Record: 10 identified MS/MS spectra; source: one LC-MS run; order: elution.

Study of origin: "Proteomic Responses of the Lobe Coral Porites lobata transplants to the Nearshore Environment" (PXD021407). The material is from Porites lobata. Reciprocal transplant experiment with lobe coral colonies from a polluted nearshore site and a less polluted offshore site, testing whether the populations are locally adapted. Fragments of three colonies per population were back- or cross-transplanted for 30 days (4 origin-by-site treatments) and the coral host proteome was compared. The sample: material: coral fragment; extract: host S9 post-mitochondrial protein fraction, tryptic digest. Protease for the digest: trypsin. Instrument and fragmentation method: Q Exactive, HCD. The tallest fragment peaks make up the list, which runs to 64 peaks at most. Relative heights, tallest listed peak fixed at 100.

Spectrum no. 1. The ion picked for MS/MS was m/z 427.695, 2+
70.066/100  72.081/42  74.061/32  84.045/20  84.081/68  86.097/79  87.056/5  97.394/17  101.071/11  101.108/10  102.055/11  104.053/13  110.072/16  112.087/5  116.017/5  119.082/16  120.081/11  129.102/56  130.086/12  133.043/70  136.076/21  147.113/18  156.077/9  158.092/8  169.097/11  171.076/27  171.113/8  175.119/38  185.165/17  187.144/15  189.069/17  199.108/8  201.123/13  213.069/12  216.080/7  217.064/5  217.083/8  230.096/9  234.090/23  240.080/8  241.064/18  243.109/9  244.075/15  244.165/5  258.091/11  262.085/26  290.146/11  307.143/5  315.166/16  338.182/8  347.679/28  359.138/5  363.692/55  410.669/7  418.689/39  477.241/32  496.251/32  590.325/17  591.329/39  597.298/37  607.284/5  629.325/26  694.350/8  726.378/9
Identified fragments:
70.066 → immonium P
133.043 → a1
418.689 → precursor-H2O++
175.119 → y1
597.298 → y5
496.251 → y4
74.061 → immonium T
347.679 → y6++
136.076 → immonium Y
258.091 → b2
290.146 → y5-H2O++
230.096 → a2
240.080 → b2-H2O
158.092 → y1-NH3
338.182 → y2
694.350 → y6
112.087 → immonium R-NH3
359.138 → b3
Candidate sequences:
* C(+57.02)PTGTYR [confident]
Monoisotopic mass: 853.3752 Da; Protein match: Sushi, von Willebrand factor type A, EGF and pentraxin domain-containing protein 1-like (PLOB_00043026, A0ABN8N1P3)

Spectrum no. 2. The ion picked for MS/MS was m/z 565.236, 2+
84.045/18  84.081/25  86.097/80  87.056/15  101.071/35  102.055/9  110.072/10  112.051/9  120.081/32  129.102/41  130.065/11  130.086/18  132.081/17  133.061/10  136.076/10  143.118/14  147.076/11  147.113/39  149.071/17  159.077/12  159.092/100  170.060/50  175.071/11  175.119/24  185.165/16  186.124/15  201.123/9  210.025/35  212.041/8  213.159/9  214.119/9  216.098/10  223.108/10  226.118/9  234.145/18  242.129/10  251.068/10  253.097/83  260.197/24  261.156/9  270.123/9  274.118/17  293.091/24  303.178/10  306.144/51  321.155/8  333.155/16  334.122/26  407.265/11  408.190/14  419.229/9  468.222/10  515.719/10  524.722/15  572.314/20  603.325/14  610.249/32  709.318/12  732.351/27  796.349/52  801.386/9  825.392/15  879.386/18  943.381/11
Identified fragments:
159.092 → immonium W
796.349 → y7
129.102 → y1-H2O
147.113 → y1
610.249 → y5
732.351 → y7-CH4SO
334.122 → b2
84.081 → immonium K-NH3
130.086 → y1-NH3
879.386 → y8-CH4SO
87.056 → immonium N
408.190 → y3
709.318 → y6
943.381 → y8
270.123 → b2-CH4SO
261.156 → y2
Candidate sequences:
* WM(+15.99)SVSDM(+15.99)NK [confident]
Monoisotopic mass: 1128.4580 Da; Protein match: phosphoenolpyruvate carboxykinase (GTP) (PLOB_00004381, A0ABN8QBF0)

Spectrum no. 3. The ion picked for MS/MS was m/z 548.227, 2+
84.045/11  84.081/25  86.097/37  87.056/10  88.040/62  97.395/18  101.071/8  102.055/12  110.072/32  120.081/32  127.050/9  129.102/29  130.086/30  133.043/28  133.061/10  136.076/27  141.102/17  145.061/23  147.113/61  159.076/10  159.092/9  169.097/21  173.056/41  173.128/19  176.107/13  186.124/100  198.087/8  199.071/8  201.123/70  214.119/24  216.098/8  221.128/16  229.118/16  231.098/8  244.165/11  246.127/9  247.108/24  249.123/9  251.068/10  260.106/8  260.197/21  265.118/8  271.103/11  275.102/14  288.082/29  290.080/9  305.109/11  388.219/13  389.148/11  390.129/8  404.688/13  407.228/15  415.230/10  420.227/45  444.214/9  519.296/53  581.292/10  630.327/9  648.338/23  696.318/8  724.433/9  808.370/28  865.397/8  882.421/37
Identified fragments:
88.040 → a1
147.113 → y1
519.296 → y4
420.227 → y3
173.056 → b2
86.097 → immonium L/I
130.086 → y1-NH3
129.102 → y1-H2O
288.082 → b3
808.370 → y6
133.043 → immonium C(cam)
84.081 → immonium K-NH3
648.338 → y5
145.061 → a2
260.197 → y2
404.688 → y6++
102.055 → immonium E
84.045 → immonium E-H2O
389.148 → internal C(+57.02)EV
630.327 → y5-H2O
Candidate sequences:
* DGDC(+57.02)EVC(+57.02)IK [confident]
Monoisotopic mass: 1094.4372 Da; Protein match: Mesencephalic astrocyte-derived neurotrophic factor homolog (PLOB_00041963, A0ABN8PHH4)

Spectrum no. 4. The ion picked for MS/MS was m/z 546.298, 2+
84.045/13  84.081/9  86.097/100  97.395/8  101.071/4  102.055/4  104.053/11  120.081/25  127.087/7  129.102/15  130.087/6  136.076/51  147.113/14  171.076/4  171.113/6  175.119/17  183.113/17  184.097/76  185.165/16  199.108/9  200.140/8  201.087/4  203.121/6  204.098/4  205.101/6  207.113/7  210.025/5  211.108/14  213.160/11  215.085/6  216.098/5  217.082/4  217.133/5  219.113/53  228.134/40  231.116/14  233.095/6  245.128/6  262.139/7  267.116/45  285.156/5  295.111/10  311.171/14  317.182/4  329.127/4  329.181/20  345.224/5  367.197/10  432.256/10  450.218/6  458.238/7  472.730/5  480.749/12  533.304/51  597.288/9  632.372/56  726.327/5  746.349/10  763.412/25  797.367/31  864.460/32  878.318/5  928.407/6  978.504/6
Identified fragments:
86.097 → immonium L/I
632.372 → y6
533.304 → y5
228.134 → b2
864.460 → y8
763.412 → y7
329.181 → b3
175.119 → y1
311.171 → b3-H2O
211.108 → b2-NH3
231.116 → internal MV
480.749 → y9-H2O++
104.053 → immonium M
432.256 → y4
200.140 → a2
171.113 → internal AV
233.095 → internal TM
203.121 → internal MV-CO
205.101 → internal TM-CO
978.504 → y9
215.085 → internal TM-H2O
216.098 → internal NT
345.224 → y3
Candidate sequences:
* LNTMVTSAVR [confident]
Monoisotopic mass: 1090.5805 Da; Protein match: Dihydrolipoyl dehydrogenase (PLOB_00032688, A0ABN8P1S3)
Likely also present: YMAEFSTDK (2+), giving y1 147.113, y2 262.139, b2 295.111, y4 450.218, y5 597.288, y6 726.327, y7 797.367, y8 928.407

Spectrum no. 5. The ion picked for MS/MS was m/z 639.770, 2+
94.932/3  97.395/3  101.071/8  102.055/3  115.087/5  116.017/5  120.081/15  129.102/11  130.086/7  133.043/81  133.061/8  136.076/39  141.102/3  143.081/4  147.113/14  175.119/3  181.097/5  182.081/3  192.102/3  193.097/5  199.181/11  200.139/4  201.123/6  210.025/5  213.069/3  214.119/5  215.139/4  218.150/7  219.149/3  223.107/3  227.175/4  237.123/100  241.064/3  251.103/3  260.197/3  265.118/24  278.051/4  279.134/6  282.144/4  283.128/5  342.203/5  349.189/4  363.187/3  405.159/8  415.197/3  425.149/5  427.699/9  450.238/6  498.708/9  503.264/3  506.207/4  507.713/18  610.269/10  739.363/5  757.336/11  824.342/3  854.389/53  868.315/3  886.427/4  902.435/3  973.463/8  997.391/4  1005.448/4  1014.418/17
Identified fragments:
237.123 → a2
133.043 → immonium C(cam)
854.389 → y7
136.076 → immonium Y
265.118 → b2
507.713 → y8++
1014.418 → y8
120.081 → immonium F
147.113 → y1
757.336 → y6
129.102 → y1-H2O
610.269 → y5
498.708 → y8-H2O++
427.699 → y7++
405.159 → internal C(+57.02)PF
218.150 → y2
130.086 → y1-NH3
450.238 → y4
201.123 → y2-NH3
425.149 → b3
349.189 → y3
506.207 → internal PFC(+57.02)T
997.391 → y8-NH3
200.139 → y2-H2O
Candidate sequences:
* TYC(+57.02)PFC(+57.02)TMAK [confident]
Monoisotopic mass: 1277.5243 Da; Protein match: Glutaredoxin domain-containing protein (PLOB_00006825, A0ABN8QMB7)

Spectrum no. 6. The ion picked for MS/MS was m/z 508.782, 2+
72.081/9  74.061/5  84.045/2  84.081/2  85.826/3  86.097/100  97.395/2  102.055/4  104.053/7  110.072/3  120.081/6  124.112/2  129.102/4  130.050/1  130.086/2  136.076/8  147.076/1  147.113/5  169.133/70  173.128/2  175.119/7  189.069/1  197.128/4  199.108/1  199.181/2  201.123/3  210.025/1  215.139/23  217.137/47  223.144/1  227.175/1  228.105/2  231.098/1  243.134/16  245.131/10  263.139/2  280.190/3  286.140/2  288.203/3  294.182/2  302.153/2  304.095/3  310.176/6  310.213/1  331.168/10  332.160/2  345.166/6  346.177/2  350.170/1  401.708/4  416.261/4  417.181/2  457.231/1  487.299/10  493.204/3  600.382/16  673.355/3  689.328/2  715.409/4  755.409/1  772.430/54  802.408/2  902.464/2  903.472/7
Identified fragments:
86.097 → immonium L/I
772.430 → y7
217.137 → a2
600.382 → y5
245.131 → b2
487.299 → y4
903.472 → y8
104.053 → immonium M
175.119 → y1
416.261 → y3
715.409 → y6
304.095 → internal MGD
288.203 → y2
84.045 → immonium Q-NH3
417.181 → b4
286.140 → internal GDL
302.153 → b3
755.409 → y7-NH3
189.069 → internal MG
Candidate sequences:
* LMGDLAQLR [confident]
Monoisotopic mass: 1015.5485 Da; Protein match: Vinculin (PLOB_00004932, A0ABN8QBZ3)

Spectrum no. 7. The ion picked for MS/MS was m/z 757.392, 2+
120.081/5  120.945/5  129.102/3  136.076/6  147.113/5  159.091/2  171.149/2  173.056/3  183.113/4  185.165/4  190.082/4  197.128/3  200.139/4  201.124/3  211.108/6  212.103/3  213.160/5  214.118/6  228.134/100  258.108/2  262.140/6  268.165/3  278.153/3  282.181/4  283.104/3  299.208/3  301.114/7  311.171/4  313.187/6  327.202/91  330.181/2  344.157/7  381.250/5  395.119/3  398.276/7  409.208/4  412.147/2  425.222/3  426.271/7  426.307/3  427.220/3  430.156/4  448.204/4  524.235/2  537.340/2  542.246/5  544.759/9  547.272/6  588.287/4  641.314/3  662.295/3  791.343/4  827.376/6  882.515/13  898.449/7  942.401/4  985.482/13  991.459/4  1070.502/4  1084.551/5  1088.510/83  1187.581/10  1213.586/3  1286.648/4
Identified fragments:
228.134 → b2
327.202 → b3
1088.510 → y10
1187.581 → y11
544.759 → y10++
426.271 → b4
398.276 → a4
214.118 → internal NV
547.272 → y5
313.187 → internal NVV
262.140 → y2
211.108 → b2-NH3
147.113 → y1
542.246 → internal PSIED
1070.502 → y10-H2O
183.113 → internal SI-H2O
448.204 → y4
200.139 → a2
1286.648 → y12
991.459 → y9
791.343 → y7
662.295 → y6
299.208 → a3
641.314 → internal PSIEDV
197.128 → internal VP
129.102 → y1-H2O
201.124 → internal SI
427.220 → internal PSIE
Candidate sequences:
* INVVPSIEDVADDK [confident]
Monoisotopic mass: 1512.7672 Da; Protein match: Uncharacterized protein (PLOB_00019250, A0ABN8REA8)

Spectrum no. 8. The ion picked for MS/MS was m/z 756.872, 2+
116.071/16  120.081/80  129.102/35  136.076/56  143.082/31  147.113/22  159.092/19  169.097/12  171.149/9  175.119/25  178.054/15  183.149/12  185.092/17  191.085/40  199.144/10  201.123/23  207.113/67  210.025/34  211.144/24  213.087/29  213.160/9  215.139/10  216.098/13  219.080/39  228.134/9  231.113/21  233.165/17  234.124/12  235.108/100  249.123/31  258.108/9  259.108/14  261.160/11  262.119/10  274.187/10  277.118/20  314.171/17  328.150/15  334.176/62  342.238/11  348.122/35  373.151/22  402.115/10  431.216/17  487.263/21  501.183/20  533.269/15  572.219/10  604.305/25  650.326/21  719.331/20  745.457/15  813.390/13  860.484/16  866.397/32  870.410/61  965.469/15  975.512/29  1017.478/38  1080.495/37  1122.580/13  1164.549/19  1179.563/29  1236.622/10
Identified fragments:
235.108 → b2
120.081 → immonium F
207.113 → a2
334.176 → b3
1080.495 → y10
129.102 → y1-H2O
866.397 → y8
1179.563 → y11
604.305 → y6
147.113 → y1
719.331 → y7
314.171 → internal VVD
965.469 → y9
533.269 → y5
216.098 → internal AGS
Candidate sequences:
* SFVVDVFDAGSNQK [confident]
Monoisotopic mass: 1511.7256 Da; Protein match: Alanine--tRNA ligase (PLOB_00031573, A0ABN8P182)

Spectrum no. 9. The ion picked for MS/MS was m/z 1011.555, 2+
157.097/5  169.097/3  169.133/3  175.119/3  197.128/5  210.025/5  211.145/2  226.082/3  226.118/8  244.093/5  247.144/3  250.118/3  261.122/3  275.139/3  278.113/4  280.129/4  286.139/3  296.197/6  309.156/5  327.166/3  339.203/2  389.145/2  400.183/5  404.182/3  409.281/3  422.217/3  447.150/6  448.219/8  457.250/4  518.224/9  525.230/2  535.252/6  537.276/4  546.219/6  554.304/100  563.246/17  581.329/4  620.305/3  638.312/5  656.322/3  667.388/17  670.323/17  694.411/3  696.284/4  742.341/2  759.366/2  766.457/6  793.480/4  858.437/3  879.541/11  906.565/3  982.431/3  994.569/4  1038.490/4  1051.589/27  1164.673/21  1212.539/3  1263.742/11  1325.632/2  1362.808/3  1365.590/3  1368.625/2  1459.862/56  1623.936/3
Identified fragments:
554.304 → y5
1459.862 → y14
1051.589 → y10
1164.673 → y11
667.388 → y6
563.246 → b5
879.541 → y8
1263.742 → y12
296.197 → internal PVV
546.219 → b5-NH3
766.457 → y7
535.252 → a5
309.156 → internal PPN
244.093 → internal EN
400.183 → b4
157.097 → b2
197.128 → internal PV
581.329 → internal PVVLGD
994.569 → y9
537.276 → y5-NH3
457.250 → y4
278.113 → internal NY
169.133 → internal PV-CO
409.281 → internal PVVL
175.119 → y1
250.118 → internal NY-CO
261.122 → internal YP
286.139 → b3
1362.808 → y13
858.437 → b8
226.082 → internal EN-H2O
742.341 → b7-NH3
759.366 → b7
211.145 → internal LP
Candidate sequences:
* GVENYPVVLGDLVLPPNAR [confident]
Monoisotopic mass: 2021.0946 Da

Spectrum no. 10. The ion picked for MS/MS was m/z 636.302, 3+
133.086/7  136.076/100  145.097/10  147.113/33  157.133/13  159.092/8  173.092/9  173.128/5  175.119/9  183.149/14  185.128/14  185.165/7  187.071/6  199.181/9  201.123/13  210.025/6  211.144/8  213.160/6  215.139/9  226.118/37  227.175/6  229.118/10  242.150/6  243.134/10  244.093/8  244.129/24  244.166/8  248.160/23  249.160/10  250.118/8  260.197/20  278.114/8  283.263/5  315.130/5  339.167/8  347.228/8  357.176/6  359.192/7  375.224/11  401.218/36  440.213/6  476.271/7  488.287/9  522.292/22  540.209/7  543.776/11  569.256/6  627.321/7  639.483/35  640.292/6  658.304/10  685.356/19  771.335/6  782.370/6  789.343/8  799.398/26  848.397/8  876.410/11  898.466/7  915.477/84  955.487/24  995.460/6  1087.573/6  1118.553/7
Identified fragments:
136.076 → immonium Y
147.113 → y1
799.398 → y6
955.487 → y8
522.292 → y4
260.197 → y2
685.356 → y5
375.224 → y3
658.304 → b6
145.097 → a2
173.092 → b2
789.343 → b7
1118.553 → y9
898.466 → y7
540.209 → internal NYFD
357.176 → internal QDL
640.292 → b6-H2O
782.370 → y6-NH3
771.335 → b7-H2O
315.130 → internal AQD
Candidate sequences:
* TAQDLEMYGVNYFDIK [confident]
Monoisotopic mass: 1905.8819 Da; Protein match: FERM domain-containing protein (PLOB_00032309, A0ABN8NYM4)